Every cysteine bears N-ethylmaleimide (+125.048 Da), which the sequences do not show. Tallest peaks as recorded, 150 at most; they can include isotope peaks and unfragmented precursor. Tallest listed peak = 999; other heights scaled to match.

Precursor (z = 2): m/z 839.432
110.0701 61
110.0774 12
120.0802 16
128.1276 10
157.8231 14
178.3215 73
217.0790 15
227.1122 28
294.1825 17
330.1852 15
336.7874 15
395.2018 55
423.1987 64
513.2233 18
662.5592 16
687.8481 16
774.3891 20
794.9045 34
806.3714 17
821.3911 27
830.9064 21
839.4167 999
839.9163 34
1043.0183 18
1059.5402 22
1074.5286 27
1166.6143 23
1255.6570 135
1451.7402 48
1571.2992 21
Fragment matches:
immonium H: 110.0701
y2+: 227.1122
a4+: 395.2018
b4+: 423.1987
b15++: 794.9045
parent-NH3++: 830.9064
y10+: 1059.5402
y12+: 1255.6570
b14+: 1451.7402
Likeliest peptide: DLGHPVYSPLSTAIHA - 0.90
Molecular formula: C76H116N20O23; Calculated monoisotopic mass: 1676.8522 Da; Intensity explained: 25%; Neutral mass: 1676.849 Da; Order not fixed by the main ion series: D1-H4, P5-V6, Y7-I14

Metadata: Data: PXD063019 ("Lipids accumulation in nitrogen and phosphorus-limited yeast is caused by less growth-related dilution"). Organisms in this study: Yarrowia lipolytica and Rhodotorula toruloides. Sample conditions: strain: IFO0880; material: cells; method: label-free data-dependent acquisition, Orbitrap Fusion Lumos. Digest: trypsin. Ion dissociation was performed by HCD.